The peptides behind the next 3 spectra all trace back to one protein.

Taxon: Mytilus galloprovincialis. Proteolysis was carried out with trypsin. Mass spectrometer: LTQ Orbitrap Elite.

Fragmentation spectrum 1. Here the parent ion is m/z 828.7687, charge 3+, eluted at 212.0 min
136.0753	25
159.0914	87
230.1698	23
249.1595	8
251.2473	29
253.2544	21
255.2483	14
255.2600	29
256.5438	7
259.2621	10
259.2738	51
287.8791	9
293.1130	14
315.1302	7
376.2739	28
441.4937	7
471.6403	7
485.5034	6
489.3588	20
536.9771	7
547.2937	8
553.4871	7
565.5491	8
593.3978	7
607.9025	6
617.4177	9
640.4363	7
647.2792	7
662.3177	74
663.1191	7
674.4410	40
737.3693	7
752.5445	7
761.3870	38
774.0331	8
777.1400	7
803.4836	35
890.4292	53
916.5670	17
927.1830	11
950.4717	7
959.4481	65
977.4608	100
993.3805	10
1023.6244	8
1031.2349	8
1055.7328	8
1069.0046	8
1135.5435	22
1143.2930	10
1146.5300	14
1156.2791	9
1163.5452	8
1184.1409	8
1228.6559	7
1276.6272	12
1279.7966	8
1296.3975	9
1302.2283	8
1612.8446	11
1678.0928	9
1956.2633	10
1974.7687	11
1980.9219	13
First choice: (tmt)-STEDVESWLYEIEGQLK(tmt) (99%)
Identified fragments:
136.0753	25	imm Y
159.0914	87	imm W
230.1698	23	tag ion
249.1595	8	?
251.2473	29	?
253.2544	21	?
255.2483	14	?
255.2600	29	?
256.5438	7	?
259.2621	10	?
259.2738	51	?
287.8791	9	?
293.1130	14	int(YE)
315.1302	7	int(EGQ)
376.2739	28	y1+
441.4937	7	?
471.6403	7	?
485.5034	6	?
489.3588	20	y2+
536.9771	7	?
547.2937	8	b3+
553.4871	7	?
565.5491	8	?
593.3978	7	?
607.9025	6	?
617.4177	9	y3+
640.4363	7	?
647.2792	7	?
662.3177	74	b4+
663.1191	7	?
674.4410	40	y4+
737.3693	7	?
752.5445	7	?
761.3870	38	b5+
774.0331	8	?
777.1400	7	?
803.4836	35	y5+
890.4292	53	b6+
916.5670	17	y6+
927.1830	11	?
950.4717	7	?
959.4481	65	b7-H2O+
977.4608	100	b7+
993.3805	10	?
1023.6244	8	?
1031.2349	8	?
1055.7328	8	?
1069.0046	8	?
1135.5435	22	a8+
1143.2930	10	?
1146.5300	14	?
1156.2791	9	?
1163.5452	8	b8+
1184.1409	8	?
1228.6559	7	?
1276.6272	12	b9+
1279.7966	8	?
1296.3975	9	?
1302.2283	8	?
1612.8446	11	?
1678.0928	9	?
1956.2633	10	?
1974.7687	11	?
1980.9219	13	?

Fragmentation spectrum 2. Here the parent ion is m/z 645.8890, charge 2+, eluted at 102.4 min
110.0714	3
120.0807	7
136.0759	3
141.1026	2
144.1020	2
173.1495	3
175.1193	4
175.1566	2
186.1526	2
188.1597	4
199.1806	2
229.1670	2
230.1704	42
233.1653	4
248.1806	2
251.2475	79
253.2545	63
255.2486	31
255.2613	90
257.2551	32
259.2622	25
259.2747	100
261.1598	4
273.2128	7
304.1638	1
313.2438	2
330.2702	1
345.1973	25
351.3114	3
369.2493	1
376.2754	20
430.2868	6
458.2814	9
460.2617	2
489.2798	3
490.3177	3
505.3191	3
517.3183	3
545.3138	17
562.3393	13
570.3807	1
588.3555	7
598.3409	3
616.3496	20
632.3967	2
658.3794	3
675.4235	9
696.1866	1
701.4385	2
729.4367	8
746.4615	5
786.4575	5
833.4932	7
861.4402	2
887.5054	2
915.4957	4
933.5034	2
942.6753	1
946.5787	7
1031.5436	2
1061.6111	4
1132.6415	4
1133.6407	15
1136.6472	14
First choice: (tmt)-DLSALGEK(tmt) (99%)
Identified fragments:
110.0714	3	?
120.0807	7	?
136.0759	3	?
141.1026	2	?
144.1020	2	?
173.1495	3	?
175.1193	4	?
175.1566	2	?
186.1526	2	?
188.1597	4	?
199.1806	2	?
229.1670	2	?
230.1704	42	tag ion
233.1653	4	?
248.1806	2	?
251.2475	79	?
253.2545	63	?
255.2486	31	?
255.2613	90	?
257.2551	32	?
259.2622	25	?
259.2747	100	?
261.1598	4	?
273.2128	7	?
304.1638	1	?
313.2438	2	?
330.2702	1	?
345.1973	25	b1+
351.3114	3	?
369.2493	1	?
376.2754	20	y1+
430.2868	6	a2+
458.2814	9	b2+
460.2617	2	?
489.2798	3	?
490.3177	3	?
505.3191	3	y2+
517.3183	3	a3+
545.3138	17	b3+
562.3393	13	y3+
570.3807	1	?
588.3555	7	a4+
598.3409	3	b4-H2O+
616.3496	20	b4+
632.3967	2	?
658.3794	3	?
675.4235	9	y4+
696.1866	1	?
701.4385	2	a5+
729.4367	8	b5+
746.4615	5	y5+
786.4575	5	b6+
833.4932	7	y6+
861.4402	2	?
887.5054	2	a7+
915.4957	4	b7+
933.5034	2	?
942.6753	1	?
946.5787	7	y7+
1031.5436	2	?
1061.6111	4	?
1132.6415	4	?
1133.6407	15	?
1136.6472	14	?

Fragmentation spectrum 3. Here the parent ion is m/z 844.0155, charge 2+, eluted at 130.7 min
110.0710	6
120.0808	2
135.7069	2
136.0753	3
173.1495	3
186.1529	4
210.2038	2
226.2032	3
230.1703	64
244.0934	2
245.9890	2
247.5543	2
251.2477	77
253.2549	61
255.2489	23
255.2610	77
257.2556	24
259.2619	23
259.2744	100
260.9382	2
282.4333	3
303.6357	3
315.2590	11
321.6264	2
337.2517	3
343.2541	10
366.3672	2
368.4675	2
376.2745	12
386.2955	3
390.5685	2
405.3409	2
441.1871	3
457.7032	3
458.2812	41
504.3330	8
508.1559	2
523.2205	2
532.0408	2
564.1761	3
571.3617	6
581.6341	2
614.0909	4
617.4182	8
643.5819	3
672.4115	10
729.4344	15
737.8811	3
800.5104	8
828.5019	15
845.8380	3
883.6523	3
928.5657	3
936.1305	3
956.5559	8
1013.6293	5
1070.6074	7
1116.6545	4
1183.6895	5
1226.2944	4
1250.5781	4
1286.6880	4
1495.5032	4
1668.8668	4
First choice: (tmt)-LDLTGVQNLQK(tmt) (99%)
Identified fragments:
110.0710	6	?
120.0808	2	?
135.7069	2	?
136.0753	3	?
173.1495	3	?
186.1529	4	?
210.2038	2	?
226.2032	3	?
230.1703	64	tag ion
244.0934	2	?
245.9890	2	?
247.5543	2	?
251.2477	77	?
253.2549	61	?
255.2489	23	?
255.2610	77	?
257.2556	24	?
259.2619	23	?
259.2744	100	?
260.9382	2	?
282.4333	3	?
303.6357	3	?
315.2590	11	a1+
321.6264	2	?
337.2517	3	?
343.2541	10	b1+
366.3672	2	?
368.4675	2	?
376.2745	12	y1+
386.2955	3	?
390.5685	2	?
405.3409	2	?
441.1871	3	?
457.7032	3	?
458.2812	41	b2+
504.3330	8	y2+
508.1559	2	?
523.2205	2	?
532.0408	2	?
564.1761	3	?
571.3617	6	b3+
581.6341	2	?
614.0909	4	?
617.4182	8	y3+
643.5819	3	?
672.4115	10	b4+
729.4344	15	b5+
737.8811	3	?
800.5104	8	a6+
828.5019	15	b6+
845.8380	3	?
883.6523	3	?
928.5657	3	a7+
936.1305	3	?
956.5559	8	b7+
1013.6293	5	?
1070.6074	7	b8+
1116.6545	4	y8+
1183.6895	5	b9+
1226.2944	4	?
1250.5781	4	?
1286.6880	4	?
1495.5032	4	?
1668.8668	4	?

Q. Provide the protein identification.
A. Spectrin alpha (MGAL_10B045158, A0A8B6D810).